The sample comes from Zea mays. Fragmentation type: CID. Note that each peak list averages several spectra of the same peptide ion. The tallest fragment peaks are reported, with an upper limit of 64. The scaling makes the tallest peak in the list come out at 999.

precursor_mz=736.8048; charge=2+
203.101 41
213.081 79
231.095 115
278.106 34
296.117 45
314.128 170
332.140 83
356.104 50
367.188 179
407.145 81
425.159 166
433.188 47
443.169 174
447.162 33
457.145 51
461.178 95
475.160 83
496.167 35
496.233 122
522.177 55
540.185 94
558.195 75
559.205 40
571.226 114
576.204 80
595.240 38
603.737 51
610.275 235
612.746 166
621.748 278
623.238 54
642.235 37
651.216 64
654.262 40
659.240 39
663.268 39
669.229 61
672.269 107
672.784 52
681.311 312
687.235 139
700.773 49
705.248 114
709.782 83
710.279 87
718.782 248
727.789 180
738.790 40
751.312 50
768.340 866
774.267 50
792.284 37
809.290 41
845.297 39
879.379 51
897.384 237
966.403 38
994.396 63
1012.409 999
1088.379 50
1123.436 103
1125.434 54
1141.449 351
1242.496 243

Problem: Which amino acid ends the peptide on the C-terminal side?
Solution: K = lysine.

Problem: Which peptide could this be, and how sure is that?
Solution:
#1 ETTEN(+0.98)ESANEGYK, probability 99%

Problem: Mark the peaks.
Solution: a2 (203.101) | b2-18 (213.081) | b2 (231.095) | b3-18 (314.128) | b3 (332.140) | y3 (367.188) | a4 (433.188) | b4-18 (443.169) | internal TTEN(+0.98) (447.162) | b4 (461.178) | internal TEN(+0.98)E (475.160) | y4 (496.233) | b5-18 (558.195) | b5-18 iso1 (559.205) | y10(2+) (571.226) | b5 (576.204) | y5 (610.275) | y11-18(2+) (612.746) | y11(2+) (621.748) | y12-18(2+) (663.268) | y12(2+) (672.269) | y6 (681.311) | b6-18 (687.235) | b6 (705.248) | prec-18(2+) (727.789) | y7-17 (751.312) | y7 (768.340) | b7-18 (774.267) | b7 (792.284) | b8-18 (845.297) | y8-18 (879.379) | y8 (897.384) | y9-18 (994.396) | y9 (1012.409) | b10-18 (1088.379) | y10-18 (1123.436) | y10 (1141.449) | y11 (1242.496)